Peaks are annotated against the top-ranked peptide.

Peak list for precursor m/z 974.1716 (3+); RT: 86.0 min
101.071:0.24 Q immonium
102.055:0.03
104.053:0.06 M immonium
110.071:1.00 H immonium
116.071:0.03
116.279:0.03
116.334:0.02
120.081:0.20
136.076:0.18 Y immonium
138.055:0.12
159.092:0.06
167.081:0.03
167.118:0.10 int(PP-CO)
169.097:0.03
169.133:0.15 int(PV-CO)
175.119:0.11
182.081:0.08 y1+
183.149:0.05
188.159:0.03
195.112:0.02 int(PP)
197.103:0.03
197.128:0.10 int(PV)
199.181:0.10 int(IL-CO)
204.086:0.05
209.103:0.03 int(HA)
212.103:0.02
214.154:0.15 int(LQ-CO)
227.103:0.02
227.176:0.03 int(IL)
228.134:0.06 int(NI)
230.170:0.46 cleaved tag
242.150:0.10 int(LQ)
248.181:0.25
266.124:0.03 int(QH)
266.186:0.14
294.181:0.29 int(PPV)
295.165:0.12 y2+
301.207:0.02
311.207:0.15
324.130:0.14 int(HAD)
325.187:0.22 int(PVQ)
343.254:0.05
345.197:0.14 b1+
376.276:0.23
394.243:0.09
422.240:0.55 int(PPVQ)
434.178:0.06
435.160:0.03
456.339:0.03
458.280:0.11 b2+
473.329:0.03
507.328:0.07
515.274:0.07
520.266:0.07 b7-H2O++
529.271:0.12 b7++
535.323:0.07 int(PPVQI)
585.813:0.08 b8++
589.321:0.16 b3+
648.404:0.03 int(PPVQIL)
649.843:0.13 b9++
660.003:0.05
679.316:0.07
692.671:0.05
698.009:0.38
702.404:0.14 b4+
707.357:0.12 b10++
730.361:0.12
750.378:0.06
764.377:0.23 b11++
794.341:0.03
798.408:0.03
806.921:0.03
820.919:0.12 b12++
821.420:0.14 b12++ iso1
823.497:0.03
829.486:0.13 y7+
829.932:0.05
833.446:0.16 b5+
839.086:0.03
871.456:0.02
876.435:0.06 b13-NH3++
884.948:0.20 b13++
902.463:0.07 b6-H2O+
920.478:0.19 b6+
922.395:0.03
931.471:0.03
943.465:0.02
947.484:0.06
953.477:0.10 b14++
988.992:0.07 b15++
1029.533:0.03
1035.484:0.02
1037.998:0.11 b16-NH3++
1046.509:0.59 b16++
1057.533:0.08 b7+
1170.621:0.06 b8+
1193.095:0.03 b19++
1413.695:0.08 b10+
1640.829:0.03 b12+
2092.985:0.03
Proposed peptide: (tmt)-DLMLMSHLQDNIQHADPPVQILY
Posterior probability: 0.99
Formula: C127[13C]4H207N32[15N]O38S2 | Precursor mass error: +3.6 ppm | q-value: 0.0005 | Taxon: Oreochromis niloticus | Specificity: one end was not made by the enzyme | Residues whose order the peaks leave open: P17-V19, Q20-I21

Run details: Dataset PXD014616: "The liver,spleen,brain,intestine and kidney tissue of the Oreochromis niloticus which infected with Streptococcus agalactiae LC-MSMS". The sample derives from Oreochromis niloticus niloticus. The sample: fraction: 10. Enzyme used for proteolysis: trypsin. Acquisition details: instrument Q Exactive, fragmentation HCD.